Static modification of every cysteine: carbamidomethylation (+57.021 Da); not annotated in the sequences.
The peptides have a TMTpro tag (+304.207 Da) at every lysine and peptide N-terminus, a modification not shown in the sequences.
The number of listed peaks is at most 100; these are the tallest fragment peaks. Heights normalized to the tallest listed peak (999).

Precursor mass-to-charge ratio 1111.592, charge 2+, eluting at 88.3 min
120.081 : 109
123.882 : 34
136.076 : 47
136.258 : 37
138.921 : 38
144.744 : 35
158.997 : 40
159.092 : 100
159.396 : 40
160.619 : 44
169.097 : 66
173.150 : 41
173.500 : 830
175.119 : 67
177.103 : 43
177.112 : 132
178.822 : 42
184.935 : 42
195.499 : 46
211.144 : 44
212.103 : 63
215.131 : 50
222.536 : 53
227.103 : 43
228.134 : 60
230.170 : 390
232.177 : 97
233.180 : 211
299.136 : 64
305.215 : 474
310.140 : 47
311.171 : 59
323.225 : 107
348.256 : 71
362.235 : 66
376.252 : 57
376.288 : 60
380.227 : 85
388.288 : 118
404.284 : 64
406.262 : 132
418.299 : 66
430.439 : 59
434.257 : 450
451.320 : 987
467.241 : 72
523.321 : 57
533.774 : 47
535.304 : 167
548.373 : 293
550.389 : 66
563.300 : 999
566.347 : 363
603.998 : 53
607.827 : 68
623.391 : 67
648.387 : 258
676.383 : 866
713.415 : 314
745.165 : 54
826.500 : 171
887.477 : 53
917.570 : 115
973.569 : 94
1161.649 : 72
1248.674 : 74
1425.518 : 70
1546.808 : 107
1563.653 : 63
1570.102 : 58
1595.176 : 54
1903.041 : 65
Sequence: EELPNSSTSFLFDK, secure, 99%
Modifications: only the fixed ones; Elemental formula: C88[13C]14H158N18[15N]4O32; Calculated monoisotopic mass: 2221.1764 Da
Assigned peaks: 120.08 [Imm-F], 211.14 [internal LP], 212.10 [internal PN], 299.14 [internal PNS], 305.22 [whole tag], 406.26 [a1], 434.26 [b1], 451.32 [y1], 535.30 [a2], 563.30 [b2], 566.35 [y2], 648.39 [a3], 676.38 [b3], 713.42 [y3], 826.50 [y4], 887.48 [b5], 973.57 [y5], 1161.65 [y7], 1248.67 [y8], 1546.81 [y11]

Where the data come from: The sample originates from Rattus norvegicus. Sample conditions: material: whole brain. Protein digestion was performed with trypsin. The spectra come from Orbitrap Fusion, and fragmentation was by HCD.